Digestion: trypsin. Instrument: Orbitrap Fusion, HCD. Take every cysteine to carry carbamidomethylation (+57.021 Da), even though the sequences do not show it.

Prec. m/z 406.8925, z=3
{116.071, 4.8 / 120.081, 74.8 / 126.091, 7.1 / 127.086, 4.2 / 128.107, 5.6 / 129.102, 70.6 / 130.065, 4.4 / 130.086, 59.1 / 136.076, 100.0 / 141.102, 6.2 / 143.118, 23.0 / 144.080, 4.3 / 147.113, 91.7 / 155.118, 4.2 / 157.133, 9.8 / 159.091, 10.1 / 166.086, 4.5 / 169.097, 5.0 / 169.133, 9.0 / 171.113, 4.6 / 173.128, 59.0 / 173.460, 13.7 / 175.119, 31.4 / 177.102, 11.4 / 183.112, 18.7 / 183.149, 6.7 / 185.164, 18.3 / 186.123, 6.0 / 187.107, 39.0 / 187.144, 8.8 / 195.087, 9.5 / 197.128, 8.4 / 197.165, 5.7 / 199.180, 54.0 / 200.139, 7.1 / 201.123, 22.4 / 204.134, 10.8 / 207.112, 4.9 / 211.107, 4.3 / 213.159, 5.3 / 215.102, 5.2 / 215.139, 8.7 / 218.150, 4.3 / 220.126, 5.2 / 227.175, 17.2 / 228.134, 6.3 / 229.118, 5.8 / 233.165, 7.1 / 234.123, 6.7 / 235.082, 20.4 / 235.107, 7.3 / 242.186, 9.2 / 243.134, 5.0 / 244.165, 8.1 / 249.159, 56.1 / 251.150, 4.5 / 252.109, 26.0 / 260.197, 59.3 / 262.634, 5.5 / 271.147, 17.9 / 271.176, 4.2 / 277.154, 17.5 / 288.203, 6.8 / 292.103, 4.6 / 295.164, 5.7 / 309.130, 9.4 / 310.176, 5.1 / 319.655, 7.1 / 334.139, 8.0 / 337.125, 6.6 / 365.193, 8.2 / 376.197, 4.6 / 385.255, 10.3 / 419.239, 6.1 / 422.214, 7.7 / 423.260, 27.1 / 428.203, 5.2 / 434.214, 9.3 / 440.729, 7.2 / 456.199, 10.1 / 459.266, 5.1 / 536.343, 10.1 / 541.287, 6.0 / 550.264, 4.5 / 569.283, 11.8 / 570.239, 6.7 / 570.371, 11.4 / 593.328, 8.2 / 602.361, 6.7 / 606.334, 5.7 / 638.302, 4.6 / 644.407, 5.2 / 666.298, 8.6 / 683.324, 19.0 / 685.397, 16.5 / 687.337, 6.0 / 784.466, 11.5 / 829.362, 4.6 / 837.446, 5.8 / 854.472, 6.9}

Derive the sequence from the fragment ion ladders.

With a charge of 3+, the precursor at m/z 406.8925 amounts to 1217.656 Da as a neutral molecule.

The y ladder begins at 19.018 (water plus a proton) and is read from the C-terminus:
y1 147.113: +128.095 = K
y2 260.197: +113.084 = L/I
y3 423.260: +163.063 = Y
y4 536.343: +113.083 = L/I
y ion 854.472: +318.129 = residues left unassigned
Last y ion to MH+: 364.19 = residues left unassigned

For the b series, read from the N-terminus and start from a proton (1.007):
b2 228.134: +227.127 = a gap that fits A + R, or L/I + N, or Q + V (order open)
b3 365.193: +137.059 = H
b4 422.214: +57.021 = G
b5 569.283: +147.069 = F
b6 683.324: +114.041 = N

These singly charged ions give only part of the sequence: (227.127 Da)HGFNLYLK. I and L are not distinguished.

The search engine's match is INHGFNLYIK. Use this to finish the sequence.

The gap of 227.127 is IN, calculated 227.127.
Whole peptide: calculated 1217.656 Da, measured 1217.656.

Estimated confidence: 0.99
Assigned peaks:
136.076 → immonium Y
147.113 → y1
120.081 → immonium F
129.102 → y1-H2O
260.197 → y2
130.086 → y1-NH3
423.260 → y3
683.324 → b6
569.283 → b5
456.199 → int. NHGF
536.343 → y4
309.130 → int. NHG
242.186 → y2-H2O
666.298 → b6-NH3
365.193 → b3
422.214 → b4
200.139 → a2
854.472 → y7
228.134 → b2
541.287 → a5
837.446 → y7-NH3
211.107 → b2-NH3